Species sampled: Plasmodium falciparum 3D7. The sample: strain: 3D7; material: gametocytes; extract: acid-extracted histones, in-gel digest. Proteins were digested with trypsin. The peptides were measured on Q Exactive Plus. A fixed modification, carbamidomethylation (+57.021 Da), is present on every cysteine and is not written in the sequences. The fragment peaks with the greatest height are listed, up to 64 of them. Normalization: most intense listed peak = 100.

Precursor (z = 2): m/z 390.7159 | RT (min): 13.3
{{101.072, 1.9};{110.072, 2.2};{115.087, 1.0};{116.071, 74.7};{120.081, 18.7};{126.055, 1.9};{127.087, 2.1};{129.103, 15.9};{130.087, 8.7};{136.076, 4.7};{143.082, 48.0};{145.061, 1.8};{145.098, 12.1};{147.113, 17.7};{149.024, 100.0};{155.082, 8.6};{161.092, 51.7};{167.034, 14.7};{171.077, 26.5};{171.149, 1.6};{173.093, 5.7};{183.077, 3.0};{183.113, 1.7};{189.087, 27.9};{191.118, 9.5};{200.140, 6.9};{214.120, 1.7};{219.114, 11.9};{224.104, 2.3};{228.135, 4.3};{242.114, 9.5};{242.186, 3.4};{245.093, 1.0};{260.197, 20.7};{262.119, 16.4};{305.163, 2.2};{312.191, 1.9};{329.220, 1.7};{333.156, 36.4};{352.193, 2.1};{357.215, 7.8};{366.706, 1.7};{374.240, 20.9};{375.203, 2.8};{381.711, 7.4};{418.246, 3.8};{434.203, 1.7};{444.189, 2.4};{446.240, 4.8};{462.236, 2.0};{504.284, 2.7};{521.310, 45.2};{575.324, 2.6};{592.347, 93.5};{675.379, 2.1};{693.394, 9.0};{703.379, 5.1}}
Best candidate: STAFNLK (almost certain)
Molecular formula: C35H57N9O11
Theoretical neutral mass: 779.4178 Da
Error: -0.6 ppm
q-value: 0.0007
Species: Plasmodium falciparum
Precursor neutral mass: 779.417 Da
Stretches of unproven order: none
Fragment annotation: 147.11 y1+, 260.20 y2+, 374.24 y3+, 521.31 y4+, 592.35 y5+, 693.39 y6+, 189.09 b2+, 129.10 y1-H2O+, 130.09 y1-NH3+, 242.19 y2-H2O+, 357.22 y3-NH3+, 504.28 y4-NH3+, 575.32 y5-NH3+, 675.38 y6-H2O+, 171.08 b2-H2O+, 242.11 b3-H2O+, 161.09 a2+, 381.71 precursor-H2O++, 145.10 int TA-CO, 155.08 int TA-H2O, 173.09 int TA, 191.12 int AF-CO, 200.14 int NL-CO, 219.11 int AF, 228.14 int NL, 262.12 int FN, 333.16 int AFN, 375.20 int FNL, 434.20 int TAFN, 446.24 int AFNL, 120.08 imm(F)